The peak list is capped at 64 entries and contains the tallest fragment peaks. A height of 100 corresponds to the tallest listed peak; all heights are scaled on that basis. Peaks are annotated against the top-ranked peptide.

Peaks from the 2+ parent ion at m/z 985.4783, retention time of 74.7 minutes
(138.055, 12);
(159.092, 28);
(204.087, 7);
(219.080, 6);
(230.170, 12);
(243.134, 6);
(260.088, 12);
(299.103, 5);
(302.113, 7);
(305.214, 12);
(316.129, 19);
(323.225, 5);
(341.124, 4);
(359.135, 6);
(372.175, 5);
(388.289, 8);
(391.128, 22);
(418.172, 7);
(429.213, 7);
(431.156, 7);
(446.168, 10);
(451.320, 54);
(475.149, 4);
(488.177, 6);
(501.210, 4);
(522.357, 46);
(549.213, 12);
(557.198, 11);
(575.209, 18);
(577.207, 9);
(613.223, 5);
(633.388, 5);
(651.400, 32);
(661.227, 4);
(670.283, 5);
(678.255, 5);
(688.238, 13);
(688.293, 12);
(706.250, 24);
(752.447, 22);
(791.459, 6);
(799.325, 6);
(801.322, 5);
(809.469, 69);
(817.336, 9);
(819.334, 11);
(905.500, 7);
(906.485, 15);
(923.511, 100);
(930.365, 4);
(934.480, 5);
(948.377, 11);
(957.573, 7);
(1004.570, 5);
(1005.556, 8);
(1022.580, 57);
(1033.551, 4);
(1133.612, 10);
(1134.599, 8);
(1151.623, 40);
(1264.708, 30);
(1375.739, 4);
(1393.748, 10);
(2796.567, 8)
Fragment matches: y1 +K[TMTpro] (451.320); y2 +A (522.357); y3 +E (651.400); y4 +T (752.447); y5 +G (809.469); y6 +N (923.511); y7 +V (1022.580); y8 +E (1151.623); y9 +L (1264.708); y10 +E (1393.748); b2 +MS (219.080); b4 +GD (391.128); b5 +W (577.207); b6 +E (706.250); b7 +L (819.334); b8 +E (948.377); y3-18 (633.388); y5-18 (791.459); y6-18 (905.500); y6-17 (906.485); y7-18 (1004.570); y7-17 (1005.556); y8-18 (1133.612); y8-17 (1134.599); y10-18 (1375.739); b6-18 (688.238); b7-18 (801.322); b8-18 (930.365); a5 (549.213); a6 (678.255); int. EL (243.134); int. SGD (260.088); int. DW (302.113); int. WE (316.129); int. GDW (359.135); int. ELE (372.175); int. WEL (429.213); int. DWE (431.156); int. SGDW (446.168); int. GDWE (488.177); immonium W (159.092); intact tag (305.214)
Peptide candidates:
1. MSGDWELEVNGTEAK[TMTpro], 0.99
Monoisotopic mass: 1968.9423 Da | Error: -0.2 ppm | Explained intensity: 83% | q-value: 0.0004 | Protein match: Complement component 1 Q subcomponent-binding protein, mitochondrial (C1qbp, O35796) | Location: 103-117 | Order not fixed by the main ion series: M1-S2, G3-D4

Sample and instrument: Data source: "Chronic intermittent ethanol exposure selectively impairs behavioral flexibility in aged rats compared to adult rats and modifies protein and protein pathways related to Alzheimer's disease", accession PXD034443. Biological source: Rattus norvegicus. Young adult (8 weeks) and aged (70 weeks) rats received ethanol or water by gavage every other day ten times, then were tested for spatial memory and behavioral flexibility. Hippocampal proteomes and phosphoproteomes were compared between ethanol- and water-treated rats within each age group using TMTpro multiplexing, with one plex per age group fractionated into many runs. Experimental condition: material: hippocampus; time: young adult (8 weeks old at start); tmt mix: ethanol gavage and water gavage rats; fraction: 8. The peptides result from digestion with trypsin. Measurements were performed with Q Exactive HF as the instrument.